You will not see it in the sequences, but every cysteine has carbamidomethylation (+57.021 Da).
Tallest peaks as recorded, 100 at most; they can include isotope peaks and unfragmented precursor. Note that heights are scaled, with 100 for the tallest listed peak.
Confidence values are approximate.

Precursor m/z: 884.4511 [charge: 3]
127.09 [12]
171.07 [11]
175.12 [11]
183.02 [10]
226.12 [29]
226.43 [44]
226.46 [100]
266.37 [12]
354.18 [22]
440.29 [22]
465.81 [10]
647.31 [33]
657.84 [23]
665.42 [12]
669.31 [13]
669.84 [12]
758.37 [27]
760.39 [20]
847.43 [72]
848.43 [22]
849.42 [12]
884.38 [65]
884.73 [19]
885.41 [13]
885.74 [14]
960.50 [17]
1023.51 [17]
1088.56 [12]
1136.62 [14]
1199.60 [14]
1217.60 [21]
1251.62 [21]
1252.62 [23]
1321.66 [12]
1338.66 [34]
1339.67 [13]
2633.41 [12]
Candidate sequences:
1) IRVAPQQDDLDSPQQISISNAEAR | confident
Modified residues: none; Precursor mass error: +0.2 ppm; Matched intensity: 53%; Bonds covered: 12 of 23; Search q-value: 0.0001; From protein: Laminin subunit alpha-2 (LAMA2, P24043); Residues: 552-575; Species: Homo sapiens; Precursor neutral mass: 2650.331 Da; Residues the ladder does not order: I1-A4, P5-Q6, Q7-D9, P13-Q14, S19-A23
Identified fragments: {"847.43": "y8", "1338.66": "b12", "647.31": "y6", "226.12": "internal PQ", "758.37": "y14^2", "1252.62": "b11 isotope", "440.29": "b4", "848.43": "y8 isotope", "1251.62": "b11", "760.39": "y7", "960.50": "y9", "1023.51": "b9", "1136.62": "b10", "1199.60": "y11-17", "1339.67": "b12 isotope", "1088.56": "y10", "1321.66": "b12-17", "127.09": "b2-17^2", "665.42": "b6", "669.84": "b12^2", "175.12": "y1"}

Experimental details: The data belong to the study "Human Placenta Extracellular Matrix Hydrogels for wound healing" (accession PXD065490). The sample is from Homo sapiens. The sample: material: decellularized placental extracellular matrix. The proteins were cleaved with trypsin. Tandem mass spectra were obtained on Orbitrap Exploris 480.